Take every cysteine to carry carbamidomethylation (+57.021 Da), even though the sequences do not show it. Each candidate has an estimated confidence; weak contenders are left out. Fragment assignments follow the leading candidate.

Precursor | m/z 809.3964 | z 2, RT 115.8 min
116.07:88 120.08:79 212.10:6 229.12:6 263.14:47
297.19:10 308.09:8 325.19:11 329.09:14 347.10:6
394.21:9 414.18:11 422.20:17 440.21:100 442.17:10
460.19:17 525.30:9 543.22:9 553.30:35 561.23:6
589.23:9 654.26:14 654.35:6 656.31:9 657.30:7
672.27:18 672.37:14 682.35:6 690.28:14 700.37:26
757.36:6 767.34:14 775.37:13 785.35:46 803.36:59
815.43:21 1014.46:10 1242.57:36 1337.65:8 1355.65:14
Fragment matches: {"y1 +P": 116.07, "y2 +F": 263.14, "y8": 815.43, "b3 +ECG": 347.10, "b4 +L": 460.19, "b5 +E": 589.23, "b6 +T": 690.28, "b7 +L": 803.36, "b10 +PGG": 1014.46, "b12 +ID": 1242.57, "b13 +L": 1355.65, "y7-H2O": 700.37, "b3-H2O": 329.09, "b4-H2O": 442.17, "b6-H2O": 672.27, "b7-H2O": 785.35, "b13-H2O": 1337.65, "a5": 561.23, "a7": 775.37, "internal PGG": 212.10, "internal LPGG": 325.19, "internal PGGID": 440.21, "internal PGGIDL": 553.30, "F immonium": 120.08}
Proposed sequence: ECGLETLPGGIDLFP
Estimated confidence: 99%
Theoretical neutral mass: 1616.7756 Da | Mass error: +1.6 ppm | Intensity explained: 82% | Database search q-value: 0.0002

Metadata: Sample conditions: organism: Ixodes scapularis; material: saliva. The sample was digested using trypsin. Acquisition instrument: Q Exactive.